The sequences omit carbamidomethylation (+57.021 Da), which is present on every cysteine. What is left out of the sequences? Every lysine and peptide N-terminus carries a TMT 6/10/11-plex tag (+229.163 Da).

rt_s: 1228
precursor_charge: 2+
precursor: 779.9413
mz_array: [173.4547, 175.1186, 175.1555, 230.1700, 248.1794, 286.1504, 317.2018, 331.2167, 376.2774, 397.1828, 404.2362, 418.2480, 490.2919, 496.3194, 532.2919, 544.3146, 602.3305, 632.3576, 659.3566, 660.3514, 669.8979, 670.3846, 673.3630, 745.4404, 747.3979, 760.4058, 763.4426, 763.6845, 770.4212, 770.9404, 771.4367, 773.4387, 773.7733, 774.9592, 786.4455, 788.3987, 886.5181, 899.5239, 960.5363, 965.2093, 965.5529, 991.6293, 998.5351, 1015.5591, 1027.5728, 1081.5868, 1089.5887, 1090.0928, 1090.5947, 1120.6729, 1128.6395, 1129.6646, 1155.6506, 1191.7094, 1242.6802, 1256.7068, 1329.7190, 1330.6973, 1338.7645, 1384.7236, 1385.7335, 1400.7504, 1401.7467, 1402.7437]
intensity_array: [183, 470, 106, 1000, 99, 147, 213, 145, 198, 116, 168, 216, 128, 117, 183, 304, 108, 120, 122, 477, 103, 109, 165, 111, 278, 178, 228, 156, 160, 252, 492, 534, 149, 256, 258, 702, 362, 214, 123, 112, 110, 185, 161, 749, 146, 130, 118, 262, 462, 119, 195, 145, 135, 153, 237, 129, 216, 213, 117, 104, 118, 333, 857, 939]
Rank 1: SSQQILEIQQR, 99%
Mods: only the fixed ones
Formula: C63[13C]4H116N19[15N]O22
Theoretical neutral mass: 1557.8678 Da
Backbone bonds with an ion: 10 of 10
Observed mass: 1557.868 Da
Labelled peaks: 230.1700 (whole tag) | 1015.5591 (b7) | 773.4387 (b5) | 771.4367 (prec-NH3(2+)) | 660.3514 (b4) | 175.1186 (y1) | 886.5181 (b6) | 544.3146 (y4) | 786.4455 (y6) | 770.9404 (prec-H2O(2+)) | 1242.6802 (y10) | 899.5239 (y7) | 317.2018 (b1) | 1128.6395 (b8) | 532.2919 (b3) | 404.2362 (b2) | 673.3630 (y5) | 998.5351 (b7-NH3) | 286.1504 (y2-NH3) | 1155.6506 (y9) | 1256.7068 (b9) | 632.3576 (a4) | 745.4404 (a5)

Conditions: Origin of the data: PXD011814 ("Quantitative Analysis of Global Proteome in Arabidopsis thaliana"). The sample is from Arabidopsis thaliana. Conditions of this sample: material: seedling. Enzyme: trypsin. Fragmentation was carried out by HCD, with Q Exactive as the instrument.